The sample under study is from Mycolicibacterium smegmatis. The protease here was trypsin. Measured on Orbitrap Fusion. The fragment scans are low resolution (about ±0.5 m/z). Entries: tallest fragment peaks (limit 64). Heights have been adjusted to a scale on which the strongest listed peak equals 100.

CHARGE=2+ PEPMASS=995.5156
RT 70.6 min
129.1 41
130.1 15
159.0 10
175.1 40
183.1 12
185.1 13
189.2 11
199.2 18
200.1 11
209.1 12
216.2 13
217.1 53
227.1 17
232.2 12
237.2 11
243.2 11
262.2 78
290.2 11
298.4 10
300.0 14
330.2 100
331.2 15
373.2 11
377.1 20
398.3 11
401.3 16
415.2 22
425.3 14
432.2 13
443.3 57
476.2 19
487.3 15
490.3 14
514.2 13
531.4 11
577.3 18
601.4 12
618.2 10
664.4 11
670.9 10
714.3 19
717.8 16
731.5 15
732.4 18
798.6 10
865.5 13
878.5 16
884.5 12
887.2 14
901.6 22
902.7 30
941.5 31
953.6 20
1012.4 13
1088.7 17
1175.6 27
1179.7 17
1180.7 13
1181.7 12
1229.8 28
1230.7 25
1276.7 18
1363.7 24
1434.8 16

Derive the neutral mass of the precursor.
By the relation M = (m/z − 1.00728) × 2, M is 1989.017 Da.

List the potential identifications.
SELLIASTSFGGIHTSVDR
ID confidence: firm

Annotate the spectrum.
- 175.1: y1
- 189.2: a2
- 199.2: b2-H2O
- 217.1: b2
- 290.2: y2
- 330.2: b3
- 415.2: a4
- 425.3: b4-H2O
- 443.3: b4
- 476.2: y4
- 577.3: y5
- 714.3: y6 or b7
- 884.5: y8 or b9-H2O
- 941.5: y9
- 1088.7: y10 or b11-H2O
- 1175.6: y11
- 1276.7: y12 or b13
- 1363.7: y13
- 1434.8: y14

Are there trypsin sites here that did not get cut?
The peptide contains none.

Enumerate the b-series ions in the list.
b2, b3 and b4.